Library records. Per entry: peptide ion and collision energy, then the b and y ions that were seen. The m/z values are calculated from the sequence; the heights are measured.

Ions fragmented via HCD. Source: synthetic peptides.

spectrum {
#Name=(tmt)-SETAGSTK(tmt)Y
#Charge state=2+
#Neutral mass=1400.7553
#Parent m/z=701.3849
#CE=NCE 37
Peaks
317.202	529 b1
446.245	969 b2
539.339	490 y2
547.292	699 b3
610.848	609 b8 2+
618.330	649 b4
640.387	410 y3
675.351	559 b5
727.419	330 y4
762.383	509 b6
784.440	999 y5
855.477	689 y6
863.431	330 b7
956.525	899 y7
1085.568	529 y8
}

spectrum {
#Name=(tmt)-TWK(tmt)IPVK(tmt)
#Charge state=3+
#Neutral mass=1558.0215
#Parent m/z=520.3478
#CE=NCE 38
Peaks
286.702	40 y3 2+
331.218	160 b1
376.276	350 y1
437.781	579 b3 2+
475.344	90 y2
494.323	529 b4 2+
517.297	60 b2
521.873	110 y5 2+
542.850	20 b5 2+
572.397	999 y3
592.384	100 b6 2+
614.913	210 y6 2+
685.481	130 y4
874.555	50 b3
987.639	40 b4
}

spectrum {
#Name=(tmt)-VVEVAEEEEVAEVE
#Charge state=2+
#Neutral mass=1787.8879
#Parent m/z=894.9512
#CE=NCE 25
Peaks
148.060	250 y1
247.129	666 y2
329.239	83 b1
376.171	83 y3
428.307	83 b2
447.209	167 y4
557.350	83 b3
656.418	416 b4
727.455	500 b5
856.498	832 b6
985.540	541 b7
1114.583	333 b8
1243.625	999 b9
1342.694	500 b10
1413.731	208 b11
1542.774	83 b12
}

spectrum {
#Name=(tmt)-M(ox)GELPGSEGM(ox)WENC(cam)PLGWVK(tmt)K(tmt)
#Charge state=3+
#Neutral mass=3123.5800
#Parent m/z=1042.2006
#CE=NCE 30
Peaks
376.276	375 y1
377.206	125 b1
509.844	125 y4 2+
538.355	375 y5 2+
563.270	375 b3
643.423	749 y7 2+
676.354	999 b4
723.439	375 y8 2+
733.534	250 y2
780.460	375 y9 2+
832.602	375 y3
844.982	250 y10 2+
938.021	250 y11 2+
1018.681	250 y4
1040.050	125 y13 2+
1046.503	250 b8
1075.703	500 y5
1225.124	500 y17 2+
1250.559	250 b10
1285.840	749 y7
1445.870	125 y8
}

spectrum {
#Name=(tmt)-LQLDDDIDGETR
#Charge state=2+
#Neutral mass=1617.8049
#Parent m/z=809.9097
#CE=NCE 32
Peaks
175.119	200 y1
276.167	566 y2
343.254	300 b1
462.231	999 y4
471.313	266 b2
577.258	33 y5
584.397	100 b3
690.342	366 y6
699.424	266 b4
805.369	233 y7
814.451	233 b5
920.396	200 y8
929.478	433 b6
1035.422	100 y9
1042.562	67 b7
1148.507	100 y10
1157.589	400 b8
1214.610	33 b9
1276.565	100 y11
1343.653	133 b10
1444.700	33 b11
}

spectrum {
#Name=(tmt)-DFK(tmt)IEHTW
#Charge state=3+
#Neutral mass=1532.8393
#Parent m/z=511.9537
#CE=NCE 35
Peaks
205.097	280 y1
306.145	330 y2
345.197	60 b1
425.265	270 b3 2+
443.204	20 y3
481.807	270 b4 2+
546.329	999 b5 2+
614.858	270 b6 2+
665.382	30 b7 2+
}

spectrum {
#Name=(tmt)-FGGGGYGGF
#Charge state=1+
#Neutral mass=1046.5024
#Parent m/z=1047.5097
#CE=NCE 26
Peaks
377.239	549 b1
434.260	250 b2
491.282	240 b3
548.303	350 b4
605.324	470 b5
671.278	180 y8
768.388	999 b6
825.409	609 b7
882.431	639 b8
}

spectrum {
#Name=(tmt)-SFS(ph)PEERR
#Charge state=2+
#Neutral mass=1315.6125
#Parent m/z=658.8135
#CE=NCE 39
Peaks
175.119	999 y1
317.202	230 b1
331.220	110 y2
460.263	100 y3
464.271	170 b2
686.358	140 y5
}

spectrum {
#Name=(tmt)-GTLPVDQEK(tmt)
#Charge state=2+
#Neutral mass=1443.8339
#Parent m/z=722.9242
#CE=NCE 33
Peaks
287.192	110 b1
376.276	450 y1
388.239	470 b2
472.766	70 y6 2+
501.323	899 b3
505.318	160 y2
529.308	40 y7 2+
598.376	40 b4
633.377	999 y3
697.445	120 b5
748.404	250 y4
812.472	849 b6
847.472	70 y5
940.530	80 b7
944.525	959 y6
1057.609	110 y7
1069.573	110 b8
1158.657	60 y8
}